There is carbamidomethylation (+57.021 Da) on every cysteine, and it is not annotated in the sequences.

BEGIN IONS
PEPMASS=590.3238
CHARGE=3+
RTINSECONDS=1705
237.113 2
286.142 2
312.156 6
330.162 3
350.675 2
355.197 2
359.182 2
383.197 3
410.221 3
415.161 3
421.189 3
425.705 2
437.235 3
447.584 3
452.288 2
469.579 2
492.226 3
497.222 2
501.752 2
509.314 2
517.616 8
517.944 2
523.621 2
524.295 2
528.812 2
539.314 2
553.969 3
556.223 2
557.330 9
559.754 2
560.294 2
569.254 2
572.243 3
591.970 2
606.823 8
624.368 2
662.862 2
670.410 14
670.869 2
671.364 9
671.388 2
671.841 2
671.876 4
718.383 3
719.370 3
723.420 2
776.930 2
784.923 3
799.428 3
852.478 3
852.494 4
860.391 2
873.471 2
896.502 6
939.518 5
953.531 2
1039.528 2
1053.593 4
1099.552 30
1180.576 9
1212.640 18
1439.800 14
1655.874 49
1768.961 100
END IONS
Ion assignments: 421.189 -> y3, 492.226 -> y4, 359.182 -> y6^2, 873.471 -> y8, 437.235 -> y8^2, 501.752 -> y9^2, 1099.552 -> y10, 1212.640 -> y11, 606.823 -> y11^2, 670.869 -> y12^2, 1439.800 -> y13, 784.923 -> y14^2, 523.621 -> y14^3, 1655.874 -> y15, 330.162 -> b3, 557.330 -> b5, 670.410 -> b6, 896.502 -> b8, 953.531 -> b9, 572.243 -> y5-NH3, 286.142 -> y5-H2O^2, 350.675 -> y6-NH3^2, 799.428 -> y7-NH3, 312.156 -> b3-H2O, 539.314 -> b5-H2O, 1768.961 -> precursor, 415.161 -> int PAMD
Peptide: ISEVKLPEGVKPAMDR
Confidence in the match: confident
Next best: nothing close
Chemical formula: C77H133N21O24S
Monoisotopic mass: 1767.9553 Da
Error: -3.2 ppm
Share of listed intensity explained: 73%
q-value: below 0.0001
Source protein: Large ribosomal subunit protein bL25 (rplY, B8GZU9)
Position in protein: 160-175
Taxon: Caulobacter vibrioides
Order not shown by the fragments: K11-P12, M14-R16

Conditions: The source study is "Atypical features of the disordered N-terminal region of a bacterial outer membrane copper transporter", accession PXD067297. The sample is from Caulobacter vibrioides NA1000. Conditions of this sample: strain: NA1000; medium: PYE. Proteolytic enzyme: trypsin. Run on timsTOF Pro.